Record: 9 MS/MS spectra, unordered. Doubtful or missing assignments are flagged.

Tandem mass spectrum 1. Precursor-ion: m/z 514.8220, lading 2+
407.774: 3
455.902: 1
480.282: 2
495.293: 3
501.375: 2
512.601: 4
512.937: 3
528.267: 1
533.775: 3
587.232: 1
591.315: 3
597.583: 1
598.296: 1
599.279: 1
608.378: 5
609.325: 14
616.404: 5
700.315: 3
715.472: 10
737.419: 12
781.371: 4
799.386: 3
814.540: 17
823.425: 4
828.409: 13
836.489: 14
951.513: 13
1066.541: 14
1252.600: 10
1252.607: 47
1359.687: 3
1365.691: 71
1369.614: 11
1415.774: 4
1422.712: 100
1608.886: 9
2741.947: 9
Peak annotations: {"y_4": 501.38, "y_5 +D": 616.40, "y_6 +V": 715.47, "y_7 +V": 814.54, "y_7++": 407.77, "b_5": 528.27}
Top candidate: VDVVDILKK [0.90]
Precursor mass error: +1.7 ppm | Taxon: Clostridioides difficile

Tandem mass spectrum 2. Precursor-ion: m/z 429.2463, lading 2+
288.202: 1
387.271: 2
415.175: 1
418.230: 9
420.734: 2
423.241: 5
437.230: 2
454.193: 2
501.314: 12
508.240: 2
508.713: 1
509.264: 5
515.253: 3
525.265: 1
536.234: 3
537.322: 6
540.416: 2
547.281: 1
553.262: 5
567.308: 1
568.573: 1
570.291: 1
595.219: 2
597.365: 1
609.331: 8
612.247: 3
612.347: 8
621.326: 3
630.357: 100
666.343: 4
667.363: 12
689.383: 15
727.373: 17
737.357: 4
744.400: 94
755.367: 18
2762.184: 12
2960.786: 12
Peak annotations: {"y_2 +IR": 288.20, "y_3 +V": 387.27, "y_4 +N": 501.31, "y_5 +E": 630.36, "y_6 +N": 744.40, "b_5": 570.29, "y_5-H2O": 612.35, "y_6-NH3": 727.37, "b_4-NH3": 454.19, "b_5-NH3": 553.26, "b_6-NH3": 666.34, "parent-NH3++": 420.73}
Top candidate: INENVIR [0.99]
Precursor mass error: +1.6 ppm | Taxon: Clostridioides difficile

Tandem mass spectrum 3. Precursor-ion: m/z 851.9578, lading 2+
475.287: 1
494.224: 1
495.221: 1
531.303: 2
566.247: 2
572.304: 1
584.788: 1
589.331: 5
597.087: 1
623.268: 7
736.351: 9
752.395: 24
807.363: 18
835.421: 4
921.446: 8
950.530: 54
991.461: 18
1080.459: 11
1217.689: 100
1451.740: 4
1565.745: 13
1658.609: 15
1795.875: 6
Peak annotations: {"y_5": 475.29, "y_6 +N": 589.33, "y_7 +Y": 752.40, "y_9 +VV": 950.53, "y_12 +PGL": 1217.69, "y_6-NH3": 572.30, "b_5-NH3": 566.25, "b_6-NH3": 623.27, "b_7-NH3": 736.35, "b_8-NH3": 835.42}
Top candidate: LEENPGLVVYNLGTGK [0.90]
Precursor mass error: +4.3 ppm | Taxon: Clostridioides difficile

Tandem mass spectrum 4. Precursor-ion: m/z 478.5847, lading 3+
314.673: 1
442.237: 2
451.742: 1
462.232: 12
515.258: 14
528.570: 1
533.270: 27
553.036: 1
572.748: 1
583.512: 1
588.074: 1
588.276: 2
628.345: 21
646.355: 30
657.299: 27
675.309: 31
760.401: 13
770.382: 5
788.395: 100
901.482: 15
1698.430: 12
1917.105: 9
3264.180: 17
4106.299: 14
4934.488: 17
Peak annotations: {"y_4": 462.23, "y_5 +A": 533.27, "y_6 +L": 646.36, "b_5": 588.28, "b_6 +S": 675.31, "b_7 +I": 788.40, "b_8 +L": 901.48, "y_5-H2O": 515.26, "y_6-H2O": 628.35, "y_6-H2O++": 314.67, "b_6-H2O": 657.30, "b_7-H2O": 770.38, "b_8-H2O++": 442.24, "a_7": 760.40}
Top candidate: RQSESSILATEGR [0.90]
Precursor mass error: +3.7 ppm | Taxon: Clostridioides difficile

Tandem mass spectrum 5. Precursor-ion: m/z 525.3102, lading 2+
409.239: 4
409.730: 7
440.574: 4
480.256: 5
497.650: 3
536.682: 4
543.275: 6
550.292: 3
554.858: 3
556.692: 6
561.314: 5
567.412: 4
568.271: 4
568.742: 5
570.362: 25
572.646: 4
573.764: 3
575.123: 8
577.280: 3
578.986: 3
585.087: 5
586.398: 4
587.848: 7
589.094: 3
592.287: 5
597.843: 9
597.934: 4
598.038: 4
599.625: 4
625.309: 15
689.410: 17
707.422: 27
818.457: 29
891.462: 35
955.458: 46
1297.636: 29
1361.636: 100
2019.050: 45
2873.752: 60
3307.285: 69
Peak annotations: {"y_5": 570.36, "y_6 +H": 707.42, "b_4": 480.26, "y_7-NH3": 818.46, "y_7-NH3++": 409.73}
Top candidate: TIQHPVNIK [0.90]
Precursor mass error: +2.8 ppm | Taxon: Clostridioides difficile

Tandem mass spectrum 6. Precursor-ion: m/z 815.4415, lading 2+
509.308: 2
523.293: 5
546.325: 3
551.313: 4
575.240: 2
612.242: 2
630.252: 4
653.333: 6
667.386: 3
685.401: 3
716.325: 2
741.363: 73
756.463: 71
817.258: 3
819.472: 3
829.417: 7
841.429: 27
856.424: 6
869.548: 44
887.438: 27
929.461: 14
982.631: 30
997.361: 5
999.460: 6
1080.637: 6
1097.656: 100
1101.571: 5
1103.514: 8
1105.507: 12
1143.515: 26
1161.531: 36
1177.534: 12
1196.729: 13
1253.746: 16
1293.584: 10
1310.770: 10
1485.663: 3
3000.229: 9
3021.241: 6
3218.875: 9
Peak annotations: {"y_5": 546.33, "y_7 +PI": 756.46, "y_8 +L": 869.55, "y_9 +I": 982.63, "y_10 +D": 1097.66, "y_11 +V": 1196.73, "y_12 +G": 1253.75, "y_13 +G": 1310.77, "y_10-NH3": 1080.64, "b_7-H2O": 630.25, "b_9-H2O": 856.42, "int(PIANL)": 509.31}
Top candidate: FGDGGVDILPIANLTK [0.90]
Precursor mass error: -5.5 ppm | Taxon: Clostridioides difficile

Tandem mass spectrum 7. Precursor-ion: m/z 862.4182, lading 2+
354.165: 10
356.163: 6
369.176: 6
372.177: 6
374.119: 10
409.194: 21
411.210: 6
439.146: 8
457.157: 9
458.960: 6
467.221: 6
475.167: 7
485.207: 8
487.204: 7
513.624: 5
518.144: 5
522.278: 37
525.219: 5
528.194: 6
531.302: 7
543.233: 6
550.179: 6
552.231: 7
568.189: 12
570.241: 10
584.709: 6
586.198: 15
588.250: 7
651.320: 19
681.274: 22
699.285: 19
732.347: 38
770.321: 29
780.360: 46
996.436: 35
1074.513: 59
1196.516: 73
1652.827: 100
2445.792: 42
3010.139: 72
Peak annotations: {"y_3 +MMK": 409.19, "y_4 +L": 522.28, "y_5 +E": 651.32, "y_6 +E": 780.36, "y_8 +TD": 996.44, "y_10 +AE": 1196.52, "int(EEL-H2O)": 354.17, "int(EEL)": 372.18, "int(DEE)": 374.12, "int(ETDE)": 475.17, "int(DEEL)": 487.20}
Top candidate: LVESVAETDEELMMK [0.90]
Precursor mass error: +9.4 ppm | Taxon: Clostridioides difficile

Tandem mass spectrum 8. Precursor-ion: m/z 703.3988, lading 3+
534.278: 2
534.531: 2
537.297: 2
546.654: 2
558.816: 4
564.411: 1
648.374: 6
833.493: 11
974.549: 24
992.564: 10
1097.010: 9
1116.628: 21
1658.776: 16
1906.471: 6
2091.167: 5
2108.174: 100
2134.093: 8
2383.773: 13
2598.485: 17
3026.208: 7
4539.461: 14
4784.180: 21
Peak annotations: {"y_6": 648.37, "y_8 +GK": 833.49, "y_10 +PW": 1116.63, "y_10++": 558.82, "b_10": 992.56, "b_10-H2O": 974.55, "parent": 2108.17}
Top candidate: SPIGRPSPVTPWGKPALGYK [0.60]

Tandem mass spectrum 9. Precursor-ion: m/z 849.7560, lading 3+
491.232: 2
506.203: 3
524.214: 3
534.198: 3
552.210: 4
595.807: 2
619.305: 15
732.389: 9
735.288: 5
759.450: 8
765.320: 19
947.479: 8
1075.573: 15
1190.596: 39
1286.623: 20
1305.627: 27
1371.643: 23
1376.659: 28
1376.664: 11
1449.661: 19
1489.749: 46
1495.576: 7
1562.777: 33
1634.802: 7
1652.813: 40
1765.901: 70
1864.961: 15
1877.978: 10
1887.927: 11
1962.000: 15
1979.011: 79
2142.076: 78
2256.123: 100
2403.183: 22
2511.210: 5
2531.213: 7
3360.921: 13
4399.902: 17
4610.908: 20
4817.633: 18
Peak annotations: {"y_6": 619.31, "y_7 +I": 732.39, "y_9 +NT": 947.48, "y_10 +K": 1075.57, "y_11 +D": 1190.60, "y_11++": 595.81, "y_12 +D": 1305.63, "y_13 +A": 1376.66, "y_14 +I": 1489.75, "y_15 +Y": 1652.81, "y_16 +I": 1765.90, "y_17 +V": 1864.96, "y_18 +N": 1979.01, "y_19 +Y": 2142.08, "y_20 +N": 2256.12, "y_21 +F": 2403.18, "y_15-H2O": 1634.80, "b_5-NH3": 552.21, "b_7-NH3": 765.32}
Top candidate: GSFNYNVIYIADDKNTISNVDGK [0.99]
Precursor mass error: +6.8 ppm | Taxon: Clostridioides difficile

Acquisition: Sample: Clostridioides difficile 630. The study compares the proteomes of Peptoclostridium difficile vegetative cells and spores. 15N-labelled vegetative cells are mixed with unlabelled spores for relative quantification of proteins shared or specific to each cell form. Bead-beating lysis, reduction/alkylation, Lys-C/trypsin digestion, C18 desalting, ZIC-HILIC fractionation into 10 fractions; nanoLC C18 (120 min gradient) on Apex Ultra 7 T FT-ICR, data-dependent MS/MS; 15N metabolic labelling of vegetative cells. Experimental condition: strain: 630; method: 15N metabolic labelling; ZIC-HILIC fractionation; nanoLC FT-ICR MS/MS. Protease for the digest: trypsin.